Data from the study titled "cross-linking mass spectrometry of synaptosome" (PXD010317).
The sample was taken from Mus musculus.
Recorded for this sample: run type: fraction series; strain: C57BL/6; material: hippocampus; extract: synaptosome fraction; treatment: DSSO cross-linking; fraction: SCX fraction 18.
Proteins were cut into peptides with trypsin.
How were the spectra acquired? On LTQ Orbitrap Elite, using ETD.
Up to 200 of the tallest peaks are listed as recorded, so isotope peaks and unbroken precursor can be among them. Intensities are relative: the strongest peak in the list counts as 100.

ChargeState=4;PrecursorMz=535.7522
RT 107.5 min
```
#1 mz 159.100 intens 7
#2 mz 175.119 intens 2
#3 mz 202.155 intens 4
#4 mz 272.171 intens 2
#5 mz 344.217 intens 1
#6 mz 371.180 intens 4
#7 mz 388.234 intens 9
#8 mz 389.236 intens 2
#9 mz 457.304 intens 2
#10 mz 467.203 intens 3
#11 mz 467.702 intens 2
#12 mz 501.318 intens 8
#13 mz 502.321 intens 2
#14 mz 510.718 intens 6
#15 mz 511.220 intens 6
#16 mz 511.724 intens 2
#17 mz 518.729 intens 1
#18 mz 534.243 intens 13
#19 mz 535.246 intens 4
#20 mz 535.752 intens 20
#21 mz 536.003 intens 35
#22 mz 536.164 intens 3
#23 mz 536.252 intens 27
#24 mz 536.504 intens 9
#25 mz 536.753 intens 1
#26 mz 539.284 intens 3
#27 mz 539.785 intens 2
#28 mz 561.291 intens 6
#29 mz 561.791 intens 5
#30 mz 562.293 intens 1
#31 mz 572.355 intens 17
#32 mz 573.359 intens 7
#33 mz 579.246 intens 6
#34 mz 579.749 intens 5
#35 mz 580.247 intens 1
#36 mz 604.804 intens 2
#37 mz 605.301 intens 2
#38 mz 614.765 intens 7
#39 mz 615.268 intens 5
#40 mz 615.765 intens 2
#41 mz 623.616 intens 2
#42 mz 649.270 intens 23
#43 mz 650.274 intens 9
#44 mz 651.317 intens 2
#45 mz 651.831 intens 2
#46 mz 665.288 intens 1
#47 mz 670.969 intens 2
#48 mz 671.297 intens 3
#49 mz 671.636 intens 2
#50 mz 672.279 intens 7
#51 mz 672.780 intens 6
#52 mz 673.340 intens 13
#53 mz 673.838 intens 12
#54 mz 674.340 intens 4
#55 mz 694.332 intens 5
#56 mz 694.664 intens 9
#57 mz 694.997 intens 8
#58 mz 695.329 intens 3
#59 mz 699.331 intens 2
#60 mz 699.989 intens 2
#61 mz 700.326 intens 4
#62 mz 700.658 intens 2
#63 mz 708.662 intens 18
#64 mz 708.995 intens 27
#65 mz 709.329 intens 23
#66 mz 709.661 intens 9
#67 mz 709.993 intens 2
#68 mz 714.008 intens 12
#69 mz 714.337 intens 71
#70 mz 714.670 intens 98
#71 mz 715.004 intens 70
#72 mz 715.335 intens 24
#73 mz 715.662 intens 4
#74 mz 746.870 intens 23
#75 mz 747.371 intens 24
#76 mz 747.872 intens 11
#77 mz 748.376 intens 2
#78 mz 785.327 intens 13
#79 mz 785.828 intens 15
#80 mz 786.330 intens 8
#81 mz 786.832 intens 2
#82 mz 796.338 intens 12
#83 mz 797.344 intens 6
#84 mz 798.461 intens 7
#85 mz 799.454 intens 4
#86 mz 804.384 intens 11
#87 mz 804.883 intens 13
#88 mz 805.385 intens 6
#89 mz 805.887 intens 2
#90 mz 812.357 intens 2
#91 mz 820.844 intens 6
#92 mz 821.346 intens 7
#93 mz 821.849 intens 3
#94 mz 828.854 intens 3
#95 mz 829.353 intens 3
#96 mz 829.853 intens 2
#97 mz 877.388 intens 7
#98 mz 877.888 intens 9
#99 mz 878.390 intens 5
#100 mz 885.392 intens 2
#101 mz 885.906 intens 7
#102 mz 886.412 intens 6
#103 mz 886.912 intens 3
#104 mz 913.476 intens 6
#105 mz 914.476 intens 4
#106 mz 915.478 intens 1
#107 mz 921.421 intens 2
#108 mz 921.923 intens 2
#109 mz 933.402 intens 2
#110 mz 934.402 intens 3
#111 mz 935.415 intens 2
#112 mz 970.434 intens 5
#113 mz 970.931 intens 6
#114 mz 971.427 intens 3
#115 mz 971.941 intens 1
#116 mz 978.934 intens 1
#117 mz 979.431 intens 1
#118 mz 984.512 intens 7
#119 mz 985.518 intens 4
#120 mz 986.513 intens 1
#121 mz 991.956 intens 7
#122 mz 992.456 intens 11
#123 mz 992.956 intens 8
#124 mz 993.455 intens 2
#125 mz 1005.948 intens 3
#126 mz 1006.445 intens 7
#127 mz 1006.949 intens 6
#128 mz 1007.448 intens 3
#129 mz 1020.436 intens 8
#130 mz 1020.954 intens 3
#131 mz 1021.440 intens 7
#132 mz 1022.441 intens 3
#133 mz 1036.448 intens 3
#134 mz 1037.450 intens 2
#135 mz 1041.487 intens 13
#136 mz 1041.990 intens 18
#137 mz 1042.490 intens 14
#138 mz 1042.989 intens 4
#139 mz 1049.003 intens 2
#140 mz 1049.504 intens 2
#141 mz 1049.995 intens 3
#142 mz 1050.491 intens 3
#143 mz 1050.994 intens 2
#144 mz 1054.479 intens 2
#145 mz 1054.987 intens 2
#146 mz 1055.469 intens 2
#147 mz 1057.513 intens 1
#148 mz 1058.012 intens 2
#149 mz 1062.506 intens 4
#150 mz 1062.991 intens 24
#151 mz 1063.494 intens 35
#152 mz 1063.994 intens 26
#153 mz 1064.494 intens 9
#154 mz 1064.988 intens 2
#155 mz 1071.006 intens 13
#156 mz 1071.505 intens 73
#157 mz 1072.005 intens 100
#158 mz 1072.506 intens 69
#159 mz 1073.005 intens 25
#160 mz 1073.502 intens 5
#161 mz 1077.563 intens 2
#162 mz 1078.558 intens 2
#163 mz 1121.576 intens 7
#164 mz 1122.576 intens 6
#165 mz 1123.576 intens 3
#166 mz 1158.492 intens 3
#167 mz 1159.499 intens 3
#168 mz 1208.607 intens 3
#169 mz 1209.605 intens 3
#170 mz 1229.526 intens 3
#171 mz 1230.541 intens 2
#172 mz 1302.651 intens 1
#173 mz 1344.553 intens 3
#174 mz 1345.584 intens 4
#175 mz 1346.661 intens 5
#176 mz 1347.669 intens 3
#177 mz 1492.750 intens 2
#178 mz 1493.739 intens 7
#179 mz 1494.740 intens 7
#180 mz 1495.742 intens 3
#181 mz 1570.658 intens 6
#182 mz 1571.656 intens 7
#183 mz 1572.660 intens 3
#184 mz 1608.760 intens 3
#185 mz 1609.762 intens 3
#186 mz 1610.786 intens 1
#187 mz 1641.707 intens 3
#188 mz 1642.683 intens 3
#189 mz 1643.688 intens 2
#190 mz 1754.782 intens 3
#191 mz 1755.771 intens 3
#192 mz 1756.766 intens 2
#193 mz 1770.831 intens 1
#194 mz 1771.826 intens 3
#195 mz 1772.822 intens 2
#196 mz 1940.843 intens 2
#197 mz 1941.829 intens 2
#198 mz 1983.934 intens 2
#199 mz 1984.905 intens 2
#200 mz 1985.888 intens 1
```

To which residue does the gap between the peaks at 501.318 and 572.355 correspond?
The observed gap, 71.037, agrees with the residue mass of alanine (A), 71.037.

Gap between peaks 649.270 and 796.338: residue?
Here the gap is 147.068, a match for phenylalanine (F) with its residue mass of 147.068.

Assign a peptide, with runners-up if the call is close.
- LAWLAEPDAHSHFDYDPR (firm)

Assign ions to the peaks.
{"159.100": "z1", "175.119": "y1", "202.155": "c2", "272.171": "y2", "371.180": "z3", "388.234": "c3", "389.236": "c3 13C", "467.203": "z7++", "467.702": "z7++ 13C", "501.318": "c4", "502.321": "c4 13C", "510.718": "z8++", "511.220": "z8++ 13C", "511.724": "z8++ 13C2", "535.752": "p++++", "536.003": "p++++ 13C", "536.252": "p++++ 13C2", "536.504": "p++++ 13C3", "561.291": "c10++", "561.791": "c10++ 13C", "562.293": "c10++ 13C2", "572.355": "c5", "573.359": "c5 13C", "579.246": "z9++", "579.749": "z9++ 13C", "580.247": "z9++ 13C2", "604.804": "c11++", "605.301": "c11++ 13C", "614.765": "z10++", "615.268": "z10++ 13C", "615.765": "z10++ 13C2", "649.270": "z5", "650.274": "z5+H", "665.288": "y5", "670.969": "z17+++", "672.279": "z11++", "672.780": "z11++ 13C", "673.340": "c12++", "673.838": "c12++ 13C", "674.340": "c12++ 13C2", "746.870": "c13++", "747.371": "c13++ 13C", "747.872": "c13++ 13C2", "748.376": "c13++ 13C3", "785.327": "z13++", "785.828": "z13++ 13C", "786.330": "z13++ 13C2", "786.832": "z13++ 13C3", "796.338": "z6", "797.344": "z6+H", "804.384": "c14++", "804.883": "c14++ 13C", "805.385": "c14++ 13C2", "805.887": "c14++ 13C3", "812.357": "y6", "820.844": "z14++", "821.346": "z14++ 13C", "821.849": "z14++ 13C2", "877.388": "z15++", "877.888": "z15++ 13C", "878.390": "z15++ 13C2", "885.906": "c15++", "886.412": "c15++ 13C", "886.912": "c15++ 13C2", "913.476": "c8", "914.476": "c8 13C", "915.478": "c8 13C2", "933.402": "z7", "934.402": "z7+H", "970.434": "z16++", "970.931": "z16++ 13C", "971.427": "z16++ 13C2", "984.512": "c9", "985.518": "c9 13C", "986.513": "c9 13C2", "991.956": "c17++", "992.456": "c17++ 13C", "992.956": "c17++ 13C2", "993.455": "c17++ 13C3", "1005.948": "z17++", "1020.436": "z8", "1021.440": "z8+H", "1022.441": "z8+H 13C", "1036.448": "y8", "1037.450": "y8 13C", "1121.576": "c10", "1122.576": "c10 13C", "1123.576": "c10 13C2", "1158.492": "z9+H", "1159.499": "z9+H 13C", "1208.607": "c11", "1209.605": "c11 13C", "1229.526": "z10+H", "1344.553": "z11+H", "1492.750": "c13", "1570.658": "z13+H", "1571.656": "z13+H 13C", "1572.660": "z13+H 13C2", "1754.782": "z15+H", "1770.831": "c15", "1771.826": "c15 13C", "1772.822": "c15 13C2"}

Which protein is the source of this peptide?
Voltage-gated potassium channel KCNC1 (Kcnc1, P15388), residues 34 to 51.

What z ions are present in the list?
z1, z3, z5, z6, z7, z8, z9, z10, z11, z13, z14, z15, z16 and z17.

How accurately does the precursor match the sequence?
Compared with the calculated m/z (535.7525), the error amounts to -0.6 ppm.